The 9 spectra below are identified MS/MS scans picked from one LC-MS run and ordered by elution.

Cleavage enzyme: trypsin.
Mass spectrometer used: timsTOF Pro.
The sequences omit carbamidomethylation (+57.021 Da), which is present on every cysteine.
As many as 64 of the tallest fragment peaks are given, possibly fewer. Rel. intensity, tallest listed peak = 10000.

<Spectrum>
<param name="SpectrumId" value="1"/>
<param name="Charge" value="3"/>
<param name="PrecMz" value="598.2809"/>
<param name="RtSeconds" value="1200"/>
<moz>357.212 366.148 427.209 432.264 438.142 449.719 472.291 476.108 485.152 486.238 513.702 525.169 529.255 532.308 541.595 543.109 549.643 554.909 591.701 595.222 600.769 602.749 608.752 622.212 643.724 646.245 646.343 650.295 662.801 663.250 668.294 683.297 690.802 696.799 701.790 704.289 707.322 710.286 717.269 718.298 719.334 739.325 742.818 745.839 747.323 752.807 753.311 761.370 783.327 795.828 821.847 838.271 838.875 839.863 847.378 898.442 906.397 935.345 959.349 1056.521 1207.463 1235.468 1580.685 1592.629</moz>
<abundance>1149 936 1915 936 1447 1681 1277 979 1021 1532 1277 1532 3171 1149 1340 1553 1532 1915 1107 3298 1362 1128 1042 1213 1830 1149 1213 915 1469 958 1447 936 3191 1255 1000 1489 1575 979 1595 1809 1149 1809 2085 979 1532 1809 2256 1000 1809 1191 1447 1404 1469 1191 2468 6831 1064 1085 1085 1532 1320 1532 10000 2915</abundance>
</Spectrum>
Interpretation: VISNYCSAHDNTGNLK
Estimated confidence: 99%
Backbone bonds with an ion: 8 of 15
Peaks accounted for:
532.308	y(5)
646.343	y(6)
761.370	y(7)
898.442	y(8)
449.719	y(8)^2
1056.521	y(10)
747.323	y(13)^2
1580.685	y(14)
847.378	y(15)^2
357.212	y(3)-NH3
838.875	y(15)-NH3^2
701.790	b(13)-NH3^2
438.142	internal-NYC

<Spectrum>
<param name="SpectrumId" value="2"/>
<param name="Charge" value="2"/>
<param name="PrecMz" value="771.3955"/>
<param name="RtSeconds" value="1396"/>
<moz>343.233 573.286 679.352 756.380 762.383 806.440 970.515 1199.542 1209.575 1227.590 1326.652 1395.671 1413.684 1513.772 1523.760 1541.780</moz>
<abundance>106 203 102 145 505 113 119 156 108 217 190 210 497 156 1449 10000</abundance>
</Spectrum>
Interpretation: SKEVEYLSNLTMK
Estimated confidence: 85%
Could also be: none of these (prob. 15%)
Backbone bonds with an ion: 4 of 12
Peaks accounted for:
806.440	y(7)
1326.652	y(11)
573.286	b(5)
1395.671	b(12)
762.383	precursor-H2O^2
1541.780	precursor

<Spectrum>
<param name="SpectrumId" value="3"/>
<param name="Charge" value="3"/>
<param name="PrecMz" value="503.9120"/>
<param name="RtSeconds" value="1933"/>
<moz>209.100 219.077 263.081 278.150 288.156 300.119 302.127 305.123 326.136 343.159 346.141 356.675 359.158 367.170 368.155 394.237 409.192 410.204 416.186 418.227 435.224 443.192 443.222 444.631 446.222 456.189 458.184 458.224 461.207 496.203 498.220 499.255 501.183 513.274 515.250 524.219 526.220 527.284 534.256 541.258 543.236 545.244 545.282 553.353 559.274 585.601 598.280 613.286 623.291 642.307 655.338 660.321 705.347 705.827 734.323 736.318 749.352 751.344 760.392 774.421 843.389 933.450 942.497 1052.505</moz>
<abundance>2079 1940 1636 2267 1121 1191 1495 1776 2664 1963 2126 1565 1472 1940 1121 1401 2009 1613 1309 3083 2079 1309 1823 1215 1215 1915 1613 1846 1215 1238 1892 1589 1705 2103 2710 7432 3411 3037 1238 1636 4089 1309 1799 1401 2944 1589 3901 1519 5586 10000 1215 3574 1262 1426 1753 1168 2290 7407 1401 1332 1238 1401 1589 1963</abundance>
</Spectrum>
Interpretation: VDKDTTVQVDMMK
Estimated confidence: 99%
Backbone bonds with an ion: 9 of 12
Peaks accounted for:
278.150	y(2)
409.192	y(3)
524.219	y(4)
623.291	y(5)
751.344	y(6)
1052.505	y(9)
705.827	y(12)^2
458.224	b(4)
559.274	b(5)
660.321	b(6)
734.323	y(6)-NH3
367.170	y(6)-H2O^2
933.450	y(8)-H2O
541.258	b(5)-H2O
642.307	b(6)-H2O
435.224	b(8)-H2O^2
343.159	internal-QVD
346.141	internal-VDM
359.158	internal-DKD
446.222	internal-KDTT

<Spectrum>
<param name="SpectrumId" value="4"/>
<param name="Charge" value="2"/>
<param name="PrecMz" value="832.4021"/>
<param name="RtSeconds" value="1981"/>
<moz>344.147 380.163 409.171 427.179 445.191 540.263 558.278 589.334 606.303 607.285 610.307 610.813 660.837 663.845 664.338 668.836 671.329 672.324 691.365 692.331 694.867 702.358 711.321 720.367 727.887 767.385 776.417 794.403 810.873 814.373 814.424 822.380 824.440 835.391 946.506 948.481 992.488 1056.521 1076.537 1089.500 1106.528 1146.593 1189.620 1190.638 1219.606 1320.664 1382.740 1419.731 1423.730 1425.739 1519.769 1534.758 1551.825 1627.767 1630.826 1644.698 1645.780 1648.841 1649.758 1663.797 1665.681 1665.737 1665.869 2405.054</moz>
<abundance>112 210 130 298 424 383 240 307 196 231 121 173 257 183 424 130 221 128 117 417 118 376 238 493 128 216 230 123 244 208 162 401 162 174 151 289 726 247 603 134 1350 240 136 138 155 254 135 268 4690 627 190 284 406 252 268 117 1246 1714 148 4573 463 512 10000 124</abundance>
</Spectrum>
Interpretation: EDVTLNGIESTDDKK
Estimated confidence: 99%
Backbone bonds with an ion: 8 of 14
Peaks accounted for:
606.303	y(5)
822.380	y(7)
992.488	y(9)
1106.528	y(10)
1219.606	y(11)
610.307	y(11)^2
1320.664	y(12)
660.837	y(12)^2
1419.731	y(13)
1534.758	y(14)
344.147	b(3)
445.191	b(4)
558.278	b(5)
672.324	b(6)
1089.500	y(10)-NH3
427.179	b(4)-H2O
540.263	b(5)-H2O
711.321	b(7)-H2O
1663.797	precursor
610.813	y(11)^2 13C

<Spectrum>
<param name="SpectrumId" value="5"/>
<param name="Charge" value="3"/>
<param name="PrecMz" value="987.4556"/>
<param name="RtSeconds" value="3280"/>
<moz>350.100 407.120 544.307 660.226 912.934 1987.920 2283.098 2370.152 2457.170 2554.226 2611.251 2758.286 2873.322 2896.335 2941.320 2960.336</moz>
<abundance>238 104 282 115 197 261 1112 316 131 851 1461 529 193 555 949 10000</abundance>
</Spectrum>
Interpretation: SDM[Oxidation]GPSSPVVYDTGDKDSTANLYGPSVGK
Estimated confidence: 90%
Backbone bonds with an ion: 10 of 28
Peaks accounted for:
544.307	y(6)
912.934	y(18)^2
1987.920	y(19)
2283.098	y(22)
2370.152	y(23)
2457.170	y(24)
2554.226	y(25)
2611.251	y(26)
2758.286	y(27)
2873.322	y(28)
350.100	b(3)
407.120	b(4)
660.226	b(7)-H2O
2960.336	precursor

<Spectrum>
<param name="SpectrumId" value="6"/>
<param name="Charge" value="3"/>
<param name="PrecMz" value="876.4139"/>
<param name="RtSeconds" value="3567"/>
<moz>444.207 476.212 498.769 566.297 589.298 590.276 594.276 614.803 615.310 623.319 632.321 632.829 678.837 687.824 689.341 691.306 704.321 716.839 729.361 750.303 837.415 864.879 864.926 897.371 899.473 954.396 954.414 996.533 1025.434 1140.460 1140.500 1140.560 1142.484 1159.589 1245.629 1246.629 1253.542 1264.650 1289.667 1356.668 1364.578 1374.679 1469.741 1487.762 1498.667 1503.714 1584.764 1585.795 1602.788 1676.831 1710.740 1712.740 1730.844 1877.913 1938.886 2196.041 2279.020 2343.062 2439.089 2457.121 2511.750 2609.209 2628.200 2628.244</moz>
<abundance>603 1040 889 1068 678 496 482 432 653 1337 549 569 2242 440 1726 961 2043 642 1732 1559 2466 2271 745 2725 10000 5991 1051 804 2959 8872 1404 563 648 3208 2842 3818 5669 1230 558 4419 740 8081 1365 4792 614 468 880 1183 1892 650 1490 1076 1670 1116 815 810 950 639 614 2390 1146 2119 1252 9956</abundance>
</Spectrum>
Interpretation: AVNM[Oxidation]TRPIPYSQIDAGFCDGDGVK
Estimated confidence: 99%
Backbone bonds with an ion: 15 of 23
Peaks accounted for:
590.276	y(6)
750.303	y(7)
897.371	y(8)
954.396	y(9)
1025.434	y(10)
1140.460	y(11)
1253.542	y(12)
691.306	y(13)^2
864.879	y(16)^2
1938.886	y(18)
2196.041	y(20)
2343.062	y(21)
2457.121	y(22)
689.341	b(6)
899.473	b(8)
996.533	b(9)
498.769	b(9)^2
1159.589	b(10)
1246.629	b(11)
1374.679	b(12)
1487.762	b(13)
1602.788	b(14)
837.415	b(15)^2
1730.844	b(16)
1877.913	b(17)
1364.578	y(13)-NH3
1710.740	y(16)-H2O
2439.089	y(22)-H2O
614.803	b(11)-H2O^2
1356.668	b(12)-H2O
678.837	b(12)-H2O^2
1469.741	b(13)-H2O
1584.764	b(14)-H2O
444.207	internal-SQID
476.212	internal-PYSQ
589.298	internal-PYSQI
704.321	internal-PYSQID
615.310	b(11)-H2O^2 13C

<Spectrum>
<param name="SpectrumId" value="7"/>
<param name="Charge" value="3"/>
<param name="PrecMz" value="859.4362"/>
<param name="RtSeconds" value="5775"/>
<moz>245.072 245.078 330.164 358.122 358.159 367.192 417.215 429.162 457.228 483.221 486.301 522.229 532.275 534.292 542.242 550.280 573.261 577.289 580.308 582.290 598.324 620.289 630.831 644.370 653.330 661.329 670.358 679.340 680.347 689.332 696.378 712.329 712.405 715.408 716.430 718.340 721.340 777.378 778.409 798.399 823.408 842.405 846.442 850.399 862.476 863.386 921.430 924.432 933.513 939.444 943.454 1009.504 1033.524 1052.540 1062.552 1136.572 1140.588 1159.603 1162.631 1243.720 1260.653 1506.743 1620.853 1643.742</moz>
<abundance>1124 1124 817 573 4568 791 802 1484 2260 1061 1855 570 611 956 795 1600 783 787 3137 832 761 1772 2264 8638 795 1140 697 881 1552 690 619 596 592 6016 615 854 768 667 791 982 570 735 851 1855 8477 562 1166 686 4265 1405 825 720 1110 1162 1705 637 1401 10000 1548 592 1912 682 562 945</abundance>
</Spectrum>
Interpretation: DELVYTFALTYTPEAFAGTPITR
Estimated confidence: 99%
Backbone bonds with an ion: 14 of 22
Peaks accounted for:
486.301	y(4)
644.370	y(6)
715.408	y(7)
862.476	y(8)
933.513	y(9)
1062.552	y(10)
1159.603	y(11)
580.308	y(11)^2
1260.653	y(12)
630.831	y(12)^2
245.078	b(2)
358.159	b(3)
457.228	b(4)
620.289	b(5)
721.340	b(6)
939.444	b(8)
1506.743	y(14)-H2O
846.442	y(16)-NH3^2
850.399	b(7)-H2O
921.430	b(8)-H2O
330.164	a(3)
483.221	internal-YTFA
573.261	internal-PEAFAG

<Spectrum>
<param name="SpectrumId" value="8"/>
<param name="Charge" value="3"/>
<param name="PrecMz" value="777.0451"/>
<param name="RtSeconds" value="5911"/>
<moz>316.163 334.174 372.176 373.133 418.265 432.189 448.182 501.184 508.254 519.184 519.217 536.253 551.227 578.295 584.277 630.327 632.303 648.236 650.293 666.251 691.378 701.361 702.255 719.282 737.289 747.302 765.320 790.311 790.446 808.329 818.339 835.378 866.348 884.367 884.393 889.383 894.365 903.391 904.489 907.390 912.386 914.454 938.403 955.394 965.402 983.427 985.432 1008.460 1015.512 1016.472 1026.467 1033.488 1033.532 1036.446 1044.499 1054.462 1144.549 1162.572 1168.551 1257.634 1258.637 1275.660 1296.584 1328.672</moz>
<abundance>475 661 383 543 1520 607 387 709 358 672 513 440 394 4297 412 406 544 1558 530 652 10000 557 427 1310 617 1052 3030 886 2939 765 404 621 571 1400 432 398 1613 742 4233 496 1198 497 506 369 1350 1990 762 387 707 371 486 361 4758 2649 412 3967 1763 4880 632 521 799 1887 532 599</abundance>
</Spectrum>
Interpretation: VFSMANDFAAIEENVLCSALK
Estimated confidence: 99%
Backbone bonds with an ion: 14 of 20
Peaks accounted for:
418.265	y(4)
578.295	y(5)
691.378	y(6)
790.446	y(7)
904.489	y(8)
1033.532	y(9)
1162.572	y(10)
1275.660	y(11)
334.174	b(3)
536.253	b(5)
650.293	b(6)
765.320	b(7)
912.386	b(8)
983.427	b(9)
1054.462	b(10)
1296.584	b(12)
1015.512	y(9)-H2O
1258.637	y(11)-NH3
1328.672	y(12)-H2O
1033.488	y(19)-NH3^2
316.163	b(3)-H2O
1036.446	b(10)-H2O
508.254	a(5)
884.393	a(8)
1026.467	a(10)
372.176	internal-IEE
373.133	internal-EEN
432.189	internal-LCSA
448.182	internal-ANDF

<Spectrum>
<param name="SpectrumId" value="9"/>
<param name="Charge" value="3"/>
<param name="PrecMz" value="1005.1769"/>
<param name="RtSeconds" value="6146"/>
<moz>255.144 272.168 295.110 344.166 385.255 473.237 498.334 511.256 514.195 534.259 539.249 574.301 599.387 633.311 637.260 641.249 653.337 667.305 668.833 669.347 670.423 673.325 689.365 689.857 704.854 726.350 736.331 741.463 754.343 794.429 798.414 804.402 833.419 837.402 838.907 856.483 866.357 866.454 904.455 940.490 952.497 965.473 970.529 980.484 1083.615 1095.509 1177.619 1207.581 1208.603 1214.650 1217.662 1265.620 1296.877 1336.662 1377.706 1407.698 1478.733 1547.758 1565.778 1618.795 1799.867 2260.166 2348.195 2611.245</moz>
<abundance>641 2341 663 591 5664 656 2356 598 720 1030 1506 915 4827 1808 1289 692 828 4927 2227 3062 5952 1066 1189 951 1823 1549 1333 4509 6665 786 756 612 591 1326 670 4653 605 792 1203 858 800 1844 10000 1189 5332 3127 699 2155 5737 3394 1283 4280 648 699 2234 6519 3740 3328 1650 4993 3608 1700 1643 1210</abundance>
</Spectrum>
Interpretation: FDIYQSPLMIGAAASAYMINDAATILPR
Estimated confidence: 99%
Backbone bonds with an ion: 21 of 27
Peaks accounted for:
272.168	y(2)
385.255	y(3)
498.334	y(4)
599.387	y(5)
670.423	y(6)
741.463	y(7)
856.483	y(8)
970.529	y(9)
1083.615	y(10)
1214.650	y(11)
1377.706	y(12)
689.365	y(12)^2
2260.166	y(22)
539.249	b(4)
667.305	b(5)
754.343	b(6)
1095.509	b(9)
1208.603	b(10)
1265.620	b(11)
1336.662	b(12)
1407.698	b(13)
1478.733	b(14)
1565.778	b(15)
1799.867	b(17)
255.144	y(2)-NH3
866.454	y(17)-NH3^2
736.331	b(6)-H2O
1547.758	b(15)-H2O
1618.795	b(16)-H2O
2611.245	b(25)-H2O
511.256	a(4)
295.110	internal-YM